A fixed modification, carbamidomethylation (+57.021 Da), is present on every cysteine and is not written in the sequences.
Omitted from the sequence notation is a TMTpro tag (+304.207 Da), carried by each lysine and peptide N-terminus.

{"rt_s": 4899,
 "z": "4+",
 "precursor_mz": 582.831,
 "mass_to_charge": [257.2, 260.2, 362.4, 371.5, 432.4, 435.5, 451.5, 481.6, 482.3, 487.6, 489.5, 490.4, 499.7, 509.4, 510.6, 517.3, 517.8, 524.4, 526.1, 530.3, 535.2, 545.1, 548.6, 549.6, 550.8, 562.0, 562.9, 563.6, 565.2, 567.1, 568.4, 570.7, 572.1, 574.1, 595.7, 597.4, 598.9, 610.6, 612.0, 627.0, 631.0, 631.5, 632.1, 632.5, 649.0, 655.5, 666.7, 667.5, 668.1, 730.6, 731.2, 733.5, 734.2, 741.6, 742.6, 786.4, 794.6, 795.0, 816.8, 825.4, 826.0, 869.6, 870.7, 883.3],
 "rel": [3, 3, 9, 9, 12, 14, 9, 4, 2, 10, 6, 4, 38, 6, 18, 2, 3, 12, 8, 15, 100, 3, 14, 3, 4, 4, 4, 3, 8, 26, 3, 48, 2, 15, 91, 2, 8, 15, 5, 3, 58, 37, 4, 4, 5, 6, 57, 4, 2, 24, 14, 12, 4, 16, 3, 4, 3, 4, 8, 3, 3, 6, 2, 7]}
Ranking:
1. GFTMQQAAGLRPSDLK 99%
Modified residues: only the fixed ones
From protein: Retinaldehyde-binding protein 1 (Rlbp1, Q9Z275)
Location: 206-221
Observed mass: 2327.295 Da
Assignments:
b(1)+	362.4
b(4)++	371.5
y(5)++	432.4
b(5)++	435.5
y(1)+	451.5
y(11)+++	487.6
b(6)++	499.7
b(2)+	509.4
y(6)++	510.6
y(12)+++	530.3
b(7)++	535.2
y(7)++	567.1
b(8)++	570.7
y(13)+++	574.1
y(8)++	595.7
b(9)++	598.9
b(3)+	610.6
y(9)++	631.0
y(10)++	666.7
y(11)++	730.6
b(11)++	733.5
b(4)+	741.6
b(4)+ isotope	742.6
b(13)-H2O++	816.8
b(5)+	869.6
b(5)+ isotope	870.7
b(14)++	883.3

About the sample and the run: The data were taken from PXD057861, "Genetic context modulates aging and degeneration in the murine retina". The sample was sourced from Mus musculus. Experimental condition: material: retina; mixed conditions: nine mouse strains at 4, 12 and 18 months, both sexes, plus pooled carrier channel. The digest was prepared with trypsin. Tandem mass spectra were obtained on Orbitrap Eclipse by means of CID fragmentation. MS2 resolution: low (0.5 m/z tolerance).